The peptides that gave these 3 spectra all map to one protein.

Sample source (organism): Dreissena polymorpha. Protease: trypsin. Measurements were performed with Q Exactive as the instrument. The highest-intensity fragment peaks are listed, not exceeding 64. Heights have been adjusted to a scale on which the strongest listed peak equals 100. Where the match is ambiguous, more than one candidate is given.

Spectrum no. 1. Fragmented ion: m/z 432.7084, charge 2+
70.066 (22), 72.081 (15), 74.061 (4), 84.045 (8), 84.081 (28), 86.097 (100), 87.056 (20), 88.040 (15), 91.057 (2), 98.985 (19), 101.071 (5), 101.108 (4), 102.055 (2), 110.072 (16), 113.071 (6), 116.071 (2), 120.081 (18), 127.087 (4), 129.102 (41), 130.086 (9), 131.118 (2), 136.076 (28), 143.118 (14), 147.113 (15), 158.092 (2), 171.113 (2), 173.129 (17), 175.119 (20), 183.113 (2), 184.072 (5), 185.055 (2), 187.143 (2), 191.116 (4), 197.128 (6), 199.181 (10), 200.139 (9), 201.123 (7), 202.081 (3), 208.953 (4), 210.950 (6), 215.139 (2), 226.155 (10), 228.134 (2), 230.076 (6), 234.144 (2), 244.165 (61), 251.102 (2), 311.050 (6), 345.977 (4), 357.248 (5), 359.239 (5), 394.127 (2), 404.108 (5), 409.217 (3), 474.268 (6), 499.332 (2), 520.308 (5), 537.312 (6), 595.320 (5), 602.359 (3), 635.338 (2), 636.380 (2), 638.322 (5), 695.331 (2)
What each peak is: {"y(1) +K": 147.113, "y(2) +P": 244.165, "y(3) +L": 357.248, "y(4) +Y": 520.308, "y(5) +D": 635.338, "b(2) +ND": 230.076, "y(1)-H2O": 129.102, "y(1)-NH3": 130.086, "y(2)-H2O": 226.155, "a(1)": 87.056, "a(2)": 202.081, "Imm-P": 70.066, "Imm-K-NH3": 84.081, "Imm-L/I": 86.097, "Imm-D": 88.040, "Imm-K": 101.108, "Imm-Y": 136.076}
Best candidate: NDDYLPK
Estimated probability: 99%

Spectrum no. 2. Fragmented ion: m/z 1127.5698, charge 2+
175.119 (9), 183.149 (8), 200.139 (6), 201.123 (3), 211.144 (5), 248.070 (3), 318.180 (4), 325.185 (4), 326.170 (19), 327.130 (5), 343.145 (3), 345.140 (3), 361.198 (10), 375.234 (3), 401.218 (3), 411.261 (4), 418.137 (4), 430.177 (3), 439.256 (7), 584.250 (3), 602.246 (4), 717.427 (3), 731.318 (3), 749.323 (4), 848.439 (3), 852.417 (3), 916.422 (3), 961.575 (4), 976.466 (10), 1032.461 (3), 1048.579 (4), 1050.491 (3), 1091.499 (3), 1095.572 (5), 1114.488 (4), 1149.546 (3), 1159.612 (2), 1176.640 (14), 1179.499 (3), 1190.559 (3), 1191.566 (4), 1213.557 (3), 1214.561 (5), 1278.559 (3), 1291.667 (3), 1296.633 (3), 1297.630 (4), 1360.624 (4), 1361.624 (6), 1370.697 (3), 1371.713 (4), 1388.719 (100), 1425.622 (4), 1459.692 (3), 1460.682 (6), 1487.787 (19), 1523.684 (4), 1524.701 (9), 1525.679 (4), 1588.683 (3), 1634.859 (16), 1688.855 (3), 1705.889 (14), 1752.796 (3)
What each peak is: {"y(1) +R": 175.119, "y(3) +SL": 375.234, "y(6) +TQL": 717.427, "y(9) +SLM": 1048.579, "y(10) +Q": 1176.640, "y(11) +D": 1291.667, "y(12) +P": 1388.719, "y(13) +V": 1487.787, "y(14) +F": 1634.859, "y(15) +A": 1705.889, "y(10)-NH3": 1159.612, "y(12)-H2O": 1370.697, "y(15)-NH3": 1688.855, "b(4)-H2O": 418.137, "b(7)-H2O": 749.323, "internal SI": 201.123, "internal SC(cam)": 248.070, "internal AFV": 318.180}
Best candidate: TSC(cam)SIAFVPDQSLMTQLSLR
Estimated probability: 99%

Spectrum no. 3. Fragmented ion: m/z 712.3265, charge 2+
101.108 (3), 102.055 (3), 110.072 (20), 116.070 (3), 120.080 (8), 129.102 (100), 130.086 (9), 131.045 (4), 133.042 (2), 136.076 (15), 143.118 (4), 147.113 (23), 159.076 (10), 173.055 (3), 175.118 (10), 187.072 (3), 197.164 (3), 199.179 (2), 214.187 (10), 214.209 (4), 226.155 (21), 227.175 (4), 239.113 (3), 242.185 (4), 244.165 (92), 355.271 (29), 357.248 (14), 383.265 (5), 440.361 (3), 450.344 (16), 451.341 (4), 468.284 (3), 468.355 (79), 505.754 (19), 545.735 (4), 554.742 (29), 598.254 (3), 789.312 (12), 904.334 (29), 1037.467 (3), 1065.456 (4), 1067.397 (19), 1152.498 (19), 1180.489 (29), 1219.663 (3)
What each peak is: {"y(1) +K": 147.113, "y(2) +P": 244.165, "y(3) +L": 357.248, "b(2) +DG": 173.055, "b(8)": 789.312, "b(9) +D": 904.334, "b(10) +Y": 1067.397, "b(11) +L": 1180.489, "y(1)-H2O": 129.102, "y(1)-NH3": 130.086, "y(2)-H2O": 226.155, "Imm-K": 101.108, "Imm-Y": 136.076}
Best candidate: DGSSGRNDDYLPK
Estimated probability: 99%

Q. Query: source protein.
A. CUB domain-containing protein (DPMN_156724, A0A9D4FRR0).

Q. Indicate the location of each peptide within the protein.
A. TSCSIAFVPDQSLMTQLSLR (474-493), DGSSGRNDDYLPK (733-745), NDDYLPK (739-745).

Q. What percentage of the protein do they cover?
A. Coverage: 33 of 885 residues, 4%.